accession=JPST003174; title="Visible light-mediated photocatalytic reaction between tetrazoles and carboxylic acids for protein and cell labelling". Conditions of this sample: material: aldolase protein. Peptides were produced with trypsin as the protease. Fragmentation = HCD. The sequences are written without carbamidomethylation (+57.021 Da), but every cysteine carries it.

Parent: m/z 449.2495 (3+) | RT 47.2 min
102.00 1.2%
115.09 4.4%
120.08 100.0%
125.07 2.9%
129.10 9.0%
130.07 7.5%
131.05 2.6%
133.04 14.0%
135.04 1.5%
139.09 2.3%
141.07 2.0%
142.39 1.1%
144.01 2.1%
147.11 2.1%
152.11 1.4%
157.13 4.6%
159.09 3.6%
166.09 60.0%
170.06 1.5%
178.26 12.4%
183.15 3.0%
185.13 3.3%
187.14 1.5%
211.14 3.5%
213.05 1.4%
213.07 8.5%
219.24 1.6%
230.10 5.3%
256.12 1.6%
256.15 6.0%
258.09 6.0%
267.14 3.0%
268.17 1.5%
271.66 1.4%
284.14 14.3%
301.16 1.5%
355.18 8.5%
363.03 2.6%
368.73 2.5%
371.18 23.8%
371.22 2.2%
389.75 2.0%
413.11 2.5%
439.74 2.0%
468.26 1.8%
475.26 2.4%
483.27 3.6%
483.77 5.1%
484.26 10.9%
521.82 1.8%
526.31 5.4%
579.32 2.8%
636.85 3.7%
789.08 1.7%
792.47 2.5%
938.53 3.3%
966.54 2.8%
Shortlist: {"CPLLKPWALTF": "secure"}
Elemental formula: C66H100N14O14S | Precursor error: +0.2 ppm | Intensity explained: 73% | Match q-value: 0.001 | Order not shown by the fragments: C1-P2, K5-A8
Ion assignments: y1 (166.09) | y2 (267.14) | b2 (258.09) | b3 (371.18) | b4 (484.26) | b8 (966.54) | b8++ (483.77) | b7-NH3++ (439.74) | b8-NH3++ (475.26) | a1 (133.04) | a2 (230.10) | a8 (938.53) | int(AL-CO) (157.13) | int(PL-CO) (183.15) | int(AL) (185.13) | int(PL) (211.14) | int(PW-CO) (256.15) | int(PW) (284.14) | int(PWA) (355.18) | int(KPWA) (483.27) | imm(F) (120.08) | imm(W) (159.09)